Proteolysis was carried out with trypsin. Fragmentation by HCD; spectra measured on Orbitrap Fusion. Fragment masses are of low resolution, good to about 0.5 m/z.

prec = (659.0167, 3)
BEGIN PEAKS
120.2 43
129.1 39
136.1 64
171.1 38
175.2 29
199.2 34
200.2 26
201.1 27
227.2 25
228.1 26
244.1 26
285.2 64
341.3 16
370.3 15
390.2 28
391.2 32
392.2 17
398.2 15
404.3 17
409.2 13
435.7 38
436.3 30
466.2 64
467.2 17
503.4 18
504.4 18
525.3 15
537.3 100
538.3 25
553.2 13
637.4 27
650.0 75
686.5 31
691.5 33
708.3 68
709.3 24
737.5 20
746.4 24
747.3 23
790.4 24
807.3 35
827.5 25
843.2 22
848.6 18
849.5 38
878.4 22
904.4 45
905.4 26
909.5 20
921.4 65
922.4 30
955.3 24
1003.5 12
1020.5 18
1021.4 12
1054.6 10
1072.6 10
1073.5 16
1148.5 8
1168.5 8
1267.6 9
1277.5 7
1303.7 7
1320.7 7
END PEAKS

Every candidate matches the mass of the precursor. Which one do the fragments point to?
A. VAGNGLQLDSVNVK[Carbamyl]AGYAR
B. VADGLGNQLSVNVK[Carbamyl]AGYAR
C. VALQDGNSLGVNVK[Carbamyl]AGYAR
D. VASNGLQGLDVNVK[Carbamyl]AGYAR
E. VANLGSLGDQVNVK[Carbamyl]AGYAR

Pick E, VANLGSLGDQVNVK[Carbamyl]AGYAR. Tally of matched b and y ions: 15 for A, 14 for B, 15 for C, 14 for D and 19 for E.

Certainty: 90%
Peak assignments:
* 537.3 = y5
* 708.3 = y6
* 921.4 = y8
* 466.2 = y4
* 285.2 = b3
* 136.1 = imm Y
* 904.4 = y8-NH3
* 171.1 = b2
* 807.3 = y7
* 391.2 = y3-H2O
* 922.4 = y8+i
* 175.2 = y1
* 905.4 = y8-NH3+i
* 228.1 = y2-H2O or b5^2
* 827.5 = b9
* 538.3 = y5+i
* 955.3 = b10
* 746.4 = b15-H2O^2
* 709.3 = y6+i
* 790.4 = y7-NH3
* 1020.5 = y9
* 404.3 = y7^2
* 467.2 = y4+i
* 398.2 = b4
* 525.3 = b6-NH3
* 370.3 = a4
* 409.2 = y3
* 1003.5 = y9-NH3
* 1021.4 = y9+i
* 1054.6 = b11
* 1267.6 = b13
* 1168.5 = b12
* 1148.5 = y10
* 1303.7 = y12-NH3
* 1320.7 = y12